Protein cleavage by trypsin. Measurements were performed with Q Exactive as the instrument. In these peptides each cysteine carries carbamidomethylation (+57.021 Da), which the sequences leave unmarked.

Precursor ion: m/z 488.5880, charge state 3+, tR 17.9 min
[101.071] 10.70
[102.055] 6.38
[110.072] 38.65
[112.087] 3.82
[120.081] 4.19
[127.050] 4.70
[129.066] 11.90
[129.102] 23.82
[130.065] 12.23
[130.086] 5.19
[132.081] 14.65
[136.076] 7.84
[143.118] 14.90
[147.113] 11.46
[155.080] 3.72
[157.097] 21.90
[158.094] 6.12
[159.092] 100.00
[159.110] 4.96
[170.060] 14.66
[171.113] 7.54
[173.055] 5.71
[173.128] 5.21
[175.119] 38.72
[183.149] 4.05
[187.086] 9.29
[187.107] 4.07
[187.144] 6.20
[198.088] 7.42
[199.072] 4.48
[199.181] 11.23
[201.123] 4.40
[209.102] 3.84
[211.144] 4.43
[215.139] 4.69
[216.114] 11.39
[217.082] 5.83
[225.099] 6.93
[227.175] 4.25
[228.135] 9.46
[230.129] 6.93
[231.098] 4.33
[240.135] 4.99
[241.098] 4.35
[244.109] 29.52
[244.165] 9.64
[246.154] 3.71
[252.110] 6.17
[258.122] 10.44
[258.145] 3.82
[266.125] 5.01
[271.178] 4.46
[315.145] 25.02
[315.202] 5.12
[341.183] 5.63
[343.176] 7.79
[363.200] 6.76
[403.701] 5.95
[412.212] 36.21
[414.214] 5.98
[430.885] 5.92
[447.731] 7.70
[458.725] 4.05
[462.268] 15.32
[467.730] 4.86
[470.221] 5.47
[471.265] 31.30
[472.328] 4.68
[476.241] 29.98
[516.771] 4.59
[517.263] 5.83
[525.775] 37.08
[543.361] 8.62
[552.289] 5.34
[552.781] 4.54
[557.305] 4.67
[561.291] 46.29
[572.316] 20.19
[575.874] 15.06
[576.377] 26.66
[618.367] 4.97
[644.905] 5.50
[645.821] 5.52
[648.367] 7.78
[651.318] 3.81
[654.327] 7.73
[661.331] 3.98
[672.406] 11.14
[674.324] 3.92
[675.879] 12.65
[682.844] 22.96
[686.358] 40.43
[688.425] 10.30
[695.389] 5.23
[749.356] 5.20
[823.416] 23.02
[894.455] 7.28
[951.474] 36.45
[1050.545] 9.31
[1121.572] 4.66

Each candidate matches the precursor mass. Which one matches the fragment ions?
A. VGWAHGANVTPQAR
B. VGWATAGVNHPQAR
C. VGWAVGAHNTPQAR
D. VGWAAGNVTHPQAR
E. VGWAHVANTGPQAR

Result: C, VGWAVGAHNTPQAR. Tally of matched b and y ions: 13 for A, 12 for B, 20 for C, 12 for D and 12 for E.

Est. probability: 99%
Fragment matches:
101.071 → Imm-Q
110.072 → Imm-H
112.087 → Imm-R-NH3
129.066 → int. GA
129.102 → a2
143.118 → int. AV-CO
157.097 → b2
158.094 → y1-NH3
159.092 → Imm-W
171.113 → int. AV
175.119 → y1
209.102 → int. AH
216.114 → int. GW-CO
228.135 → int. AVG
230.129 → int. WA-CO
244.109 → int. GW
246.154 → y2
252.110 → int. HN
258.122 → int. WA
266.125 → int. GAH
315.145 → int. GWA
343.176 → b3
403.701 → y7-NH3²⁺
412.212 → y7²⁺
414.214 → b4
447.731 → y8²⁺
467.730 → y9-NH3²⁺
471.265 → y4
476.241 → y9²⁺
516.771 → y10-H2O²⁺
517.263 → y10-NH3²⁺
525.775 → y10²⁺
552.289 → b6-H2O
552.781 → y11-NH3²⁺
561.291 → y11²⁺
572.316 → y5
645.821 → y12-NH3²⁺
654.327 → y12²⁺
682.844 → y13²⁺
686.358 → y6
823.416 → y7
894.455 → y8
951.474 → y9
1050.545 → y10
1121.572 → y11